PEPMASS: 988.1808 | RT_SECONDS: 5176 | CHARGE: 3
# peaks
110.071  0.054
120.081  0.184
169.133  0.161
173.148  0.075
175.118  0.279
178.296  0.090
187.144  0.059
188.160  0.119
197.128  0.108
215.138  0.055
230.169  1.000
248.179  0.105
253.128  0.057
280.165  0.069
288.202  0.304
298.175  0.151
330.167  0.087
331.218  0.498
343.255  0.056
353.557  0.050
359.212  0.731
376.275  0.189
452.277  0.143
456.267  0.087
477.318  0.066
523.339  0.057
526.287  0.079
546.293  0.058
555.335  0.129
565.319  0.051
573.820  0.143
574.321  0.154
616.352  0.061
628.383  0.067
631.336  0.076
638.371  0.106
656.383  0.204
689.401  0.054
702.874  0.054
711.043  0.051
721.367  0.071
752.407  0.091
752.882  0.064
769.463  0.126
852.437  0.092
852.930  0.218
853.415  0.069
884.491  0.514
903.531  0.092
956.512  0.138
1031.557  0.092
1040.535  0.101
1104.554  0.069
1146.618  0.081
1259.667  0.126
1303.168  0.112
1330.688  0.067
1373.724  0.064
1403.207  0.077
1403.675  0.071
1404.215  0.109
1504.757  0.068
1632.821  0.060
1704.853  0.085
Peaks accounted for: F immonium at 120.081; int. PV-CO at 169.133; y1 at 175.118; int. TL-CO at 187.144; int. PV at 197.128; int. TL at 215.138; tag ion at 230.169; int. PVT-H2O at 280.165; y2 at 288.202; int. PVT at 298.175; int. TLD at 330.167; a1 at 331.218; b1 at 359.212; y5^2+ at 452.277; b2 at 456.267; int. PVTLD at 526.287; y4 at 546.293; b3 at 555.335; y7^2+ at 573.820; y7^2+ isotope at 574.321; int. K[+229.1629]EE at 616.352; a4 at 628.383; y8^2+ at 631.336; b4-H2O at 638.371; b4 at 656.383; y10^2+ at 752.407; b5 at 769.463; y12^2+ at 852.437; b6 at 884.491; y5 at 903.531; b7 at 1031.557; y7 at 1146.618; b9 at 1259.667; b10 at 1330.688; y11 at 1632.821
First choice: [+229.1629]-EPVTLDFLDAELEDENK[+229.1629]EEIR [secure]
Modified residues: a TMT 6/10/11-plex tag on the N-terminus and a TMT 6/10/11-plex tag on K17
Elemental formula: C124[13C]8H210N28[15N]2O46
Backbone bonds with an ion: 16 of 20
Residues whose order the peaks leave open: L8-D9, L12-E13, E15-N16

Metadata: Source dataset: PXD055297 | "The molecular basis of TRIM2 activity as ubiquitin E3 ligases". The study covers Homo sapiens and Mus musculus. The proteins were cleaved with trypsin. The peptide ions were fragmented by HCD.